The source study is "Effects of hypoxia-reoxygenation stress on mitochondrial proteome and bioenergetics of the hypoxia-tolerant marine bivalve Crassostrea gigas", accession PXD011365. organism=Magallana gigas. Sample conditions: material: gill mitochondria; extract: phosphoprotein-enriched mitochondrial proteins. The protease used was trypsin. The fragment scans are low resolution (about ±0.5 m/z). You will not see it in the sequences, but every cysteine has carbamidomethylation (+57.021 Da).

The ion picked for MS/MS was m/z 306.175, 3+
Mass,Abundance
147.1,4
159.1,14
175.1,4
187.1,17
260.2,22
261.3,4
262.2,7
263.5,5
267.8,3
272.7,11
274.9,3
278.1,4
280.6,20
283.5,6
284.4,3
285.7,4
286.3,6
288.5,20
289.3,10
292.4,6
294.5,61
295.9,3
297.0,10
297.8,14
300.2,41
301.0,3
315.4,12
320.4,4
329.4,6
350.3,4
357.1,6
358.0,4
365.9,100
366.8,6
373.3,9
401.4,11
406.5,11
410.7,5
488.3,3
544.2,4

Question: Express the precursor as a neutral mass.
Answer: With 1.00728 as the proton mass, (m/z − 1.00728) × 3 = 915.503 Da.

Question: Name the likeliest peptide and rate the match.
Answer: DANKDLLK
Confidence in the match: probable, 90%
Also possible: KMIM[Oxidation]HIK - outside chance, 5%
The fragments do not clearly separate these candidates.

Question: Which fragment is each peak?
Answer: 147.1 [y1]; 159.1 [a2]; 187.1 [b2]; 260.2 [y2]; 272.7 [b5(2+)]; 300.2 [p-H2O(3+)]; 329.4 [b6(2+)]; 365.9 [y6(2+)]; 373.3 [y3]; 401.4 [y7(2+)]; 488.3 [y4]; 544.2 [b5]